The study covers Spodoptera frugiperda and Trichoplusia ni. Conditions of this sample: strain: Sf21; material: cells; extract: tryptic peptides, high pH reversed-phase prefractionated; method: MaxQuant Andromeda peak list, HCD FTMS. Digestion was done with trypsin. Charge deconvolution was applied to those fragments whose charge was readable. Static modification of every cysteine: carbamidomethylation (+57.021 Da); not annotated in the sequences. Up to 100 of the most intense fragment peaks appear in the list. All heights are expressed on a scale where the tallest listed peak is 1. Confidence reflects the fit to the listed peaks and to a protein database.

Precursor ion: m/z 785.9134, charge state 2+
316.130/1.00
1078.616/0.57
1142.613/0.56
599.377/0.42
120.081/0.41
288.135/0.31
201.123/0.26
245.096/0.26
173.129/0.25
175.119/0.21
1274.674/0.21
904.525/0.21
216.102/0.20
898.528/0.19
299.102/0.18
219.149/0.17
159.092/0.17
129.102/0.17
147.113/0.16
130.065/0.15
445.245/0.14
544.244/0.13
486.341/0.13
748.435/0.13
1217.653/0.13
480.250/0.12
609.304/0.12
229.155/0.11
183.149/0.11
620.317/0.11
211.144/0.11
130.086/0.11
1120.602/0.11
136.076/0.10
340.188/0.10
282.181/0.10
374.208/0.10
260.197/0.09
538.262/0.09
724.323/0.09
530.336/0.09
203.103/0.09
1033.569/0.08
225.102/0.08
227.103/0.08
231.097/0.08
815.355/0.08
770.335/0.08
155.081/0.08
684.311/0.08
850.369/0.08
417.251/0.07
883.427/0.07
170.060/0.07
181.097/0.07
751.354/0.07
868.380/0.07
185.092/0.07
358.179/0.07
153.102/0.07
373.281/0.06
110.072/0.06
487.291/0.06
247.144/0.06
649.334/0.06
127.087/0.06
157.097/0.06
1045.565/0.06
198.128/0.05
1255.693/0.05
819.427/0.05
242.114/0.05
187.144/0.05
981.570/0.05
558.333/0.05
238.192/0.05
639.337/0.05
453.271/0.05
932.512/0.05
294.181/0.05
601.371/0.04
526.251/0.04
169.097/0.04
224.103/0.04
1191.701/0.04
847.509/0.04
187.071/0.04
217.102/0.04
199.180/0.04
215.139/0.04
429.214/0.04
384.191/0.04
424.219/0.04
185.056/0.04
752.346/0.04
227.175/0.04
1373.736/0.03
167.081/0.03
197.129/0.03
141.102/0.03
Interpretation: WEIPM[Oxidation]LGEPELLK
How sure: 99%
Not ruled out: none close
Modifications: oxidation on M5
Theoretical neutral mass: 1569.8113 Da
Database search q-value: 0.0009
Observed mass: 1569.812 Da
Residues whose order the peaks leave open: W1-E2, L6-E8, P9-E10
Ion assignments:
y1 147.113
y2 260.197
y3 373.281
y5 599.377
y8 898.528
y9 1045.565
y10 1142.613
y11 1255.693
b2 316.130
b3 429.214
y1-H2O 129.102
y1-NH3 130.086
y10-CH4SO 1078.616
y11-CH4SO 1191.701
b5-CH4SO 609.304
a2 288.135
int(EIP) 340.188
int(IPM[Oxidation]) 358.179
int(PELL) 453.271
int(PM[Oxidation]LGE) 544.244
imm W 159.092